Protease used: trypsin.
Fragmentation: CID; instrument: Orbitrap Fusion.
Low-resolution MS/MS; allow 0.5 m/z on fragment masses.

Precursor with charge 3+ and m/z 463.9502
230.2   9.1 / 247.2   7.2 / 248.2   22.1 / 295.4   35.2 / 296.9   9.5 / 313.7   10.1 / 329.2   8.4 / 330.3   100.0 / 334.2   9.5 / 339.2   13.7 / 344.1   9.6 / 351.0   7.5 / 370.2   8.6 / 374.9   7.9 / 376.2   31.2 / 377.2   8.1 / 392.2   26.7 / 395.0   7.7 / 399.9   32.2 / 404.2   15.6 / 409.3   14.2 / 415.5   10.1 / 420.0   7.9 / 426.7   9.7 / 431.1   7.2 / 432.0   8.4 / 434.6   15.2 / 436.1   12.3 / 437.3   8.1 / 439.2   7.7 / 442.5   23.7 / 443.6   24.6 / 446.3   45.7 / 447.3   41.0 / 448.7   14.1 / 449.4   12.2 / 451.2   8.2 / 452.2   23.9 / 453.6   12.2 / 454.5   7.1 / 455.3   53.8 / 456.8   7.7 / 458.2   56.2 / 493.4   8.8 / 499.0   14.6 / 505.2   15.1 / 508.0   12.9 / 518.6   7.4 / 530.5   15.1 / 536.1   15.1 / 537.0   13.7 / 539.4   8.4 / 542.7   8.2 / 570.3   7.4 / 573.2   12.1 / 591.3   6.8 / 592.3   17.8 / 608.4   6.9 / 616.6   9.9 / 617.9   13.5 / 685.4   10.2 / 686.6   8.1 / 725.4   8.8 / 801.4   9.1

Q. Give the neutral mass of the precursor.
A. From (m/z − 1.00728) × 3 we get 1388.829 Da.

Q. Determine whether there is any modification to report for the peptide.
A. Yes, it is modified: a TMT 6/10/11-plex tag on the N-terminus, acetylation on K4 and a TMT 6/10/11-plex tag on K8.

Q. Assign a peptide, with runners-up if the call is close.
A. (+229.16)-TPSK(+42.01)LSEK(+229.16) 90%

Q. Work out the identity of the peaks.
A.
376.2	y1
377.2	y1+i
399.9	b5^2
458.2	prec-H2O^3
505.2	y2
508.0	b7^2
530.5	y7^2
592.3	y3
685.4	b4

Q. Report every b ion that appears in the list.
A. b4, b5 and b7.